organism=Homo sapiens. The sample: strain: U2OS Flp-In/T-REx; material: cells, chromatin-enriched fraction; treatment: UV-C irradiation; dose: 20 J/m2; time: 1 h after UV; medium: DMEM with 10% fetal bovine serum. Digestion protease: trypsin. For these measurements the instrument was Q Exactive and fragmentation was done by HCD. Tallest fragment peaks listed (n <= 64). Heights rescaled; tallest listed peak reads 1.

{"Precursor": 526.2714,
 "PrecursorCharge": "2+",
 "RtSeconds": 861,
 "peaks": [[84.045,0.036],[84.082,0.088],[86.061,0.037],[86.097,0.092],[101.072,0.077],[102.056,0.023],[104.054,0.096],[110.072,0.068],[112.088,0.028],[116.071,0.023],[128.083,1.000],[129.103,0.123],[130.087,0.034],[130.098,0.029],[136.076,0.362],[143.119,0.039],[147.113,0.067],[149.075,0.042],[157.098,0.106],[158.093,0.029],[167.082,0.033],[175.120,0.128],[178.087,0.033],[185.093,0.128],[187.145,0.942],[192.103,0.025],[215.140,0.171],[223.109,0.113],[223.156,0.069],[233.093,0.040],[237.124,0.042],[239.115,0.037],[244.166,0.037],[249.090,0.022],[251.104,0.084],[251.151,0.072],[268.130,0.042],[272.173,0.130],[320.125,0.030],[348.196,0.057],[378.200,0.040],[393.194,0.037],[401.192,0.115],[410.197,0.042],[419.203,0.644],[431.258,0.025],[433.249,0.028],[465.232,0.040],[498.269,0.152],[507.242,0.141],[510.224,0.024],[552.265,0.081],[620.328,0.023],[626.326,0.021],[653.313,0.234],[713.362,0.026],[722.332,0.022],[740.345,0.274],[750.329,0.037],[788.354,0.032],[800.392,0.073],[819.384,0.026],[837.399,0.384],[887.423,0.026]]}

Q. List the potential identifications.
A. {"TLPSTSSSGSK": "99%"}

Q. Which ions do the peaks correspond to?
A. 147.113 y1 | 378.200 y4 | 465.232 y5 | 552.265 y6 | 653.313 y7 | 740.345 y8 | 837.399 y9 | 419.203 y9²⁺ | 215.140 b2 | 129.103 y1-H2O | 130.087 y1-NH3 | 722.332 y8-H2O | 819.384 y9-H2O | 410.197 y9-H2O²⁺ | 187.145 a2 | 157.098 internal PS-CO | 167.082 internal PS-H2O | 185.093 internal PS | 84.082 imm K-NH3 | 86.097 imm L/I

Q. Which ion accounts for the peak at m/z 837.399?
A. m/z 837.399: y9, the last 9 residues (PSTSSSGSK), charge 1+.